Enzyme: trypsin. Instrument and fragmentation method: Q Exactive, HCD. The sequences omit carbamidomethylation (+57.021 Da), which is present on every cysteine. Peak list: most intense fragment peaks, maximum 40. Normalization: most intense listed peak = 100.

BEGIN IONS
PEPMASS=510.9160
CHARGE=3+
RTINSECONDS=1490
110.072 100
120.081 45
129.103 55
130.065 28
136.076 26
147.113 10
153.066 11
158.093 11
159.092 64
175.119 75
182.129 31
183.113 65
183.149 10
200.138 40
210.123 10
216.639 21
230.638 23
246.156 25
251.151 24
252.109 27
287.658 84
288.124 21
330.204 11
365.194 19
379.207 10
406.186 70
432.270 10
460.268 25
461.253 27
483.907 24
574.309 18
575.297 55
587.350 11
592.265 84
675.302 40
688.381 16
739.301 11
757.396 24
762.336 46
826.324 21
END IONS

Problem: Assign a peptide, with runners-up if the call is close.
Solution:
1) QVLHNLSM[+15.9949]WCAR: near certain

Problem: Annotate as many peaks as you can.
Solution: 110.072 immonium H; 158.093 y1-NH3; 159.092 immonium W; 175.119 y1; 200.138 a2; 210.123 b2-H2O; 230.638 b4-H2O++; 246.156 y2; 251.151 int LH; 252.109 int HN; 287.658 b5-H2O++; 288.124 y4-NH3++; 365.194 int LHN; 406.186 y3; 460.268 b4-H2O; 461.253 b4-NH3; 574.309 b5-H2O; 575.297 b5-NH3; 592.265 y4; 675.302 y5-CH4SO; 688.381 b6-NH3; 739.301 y5; 762.336 y6-CH4SO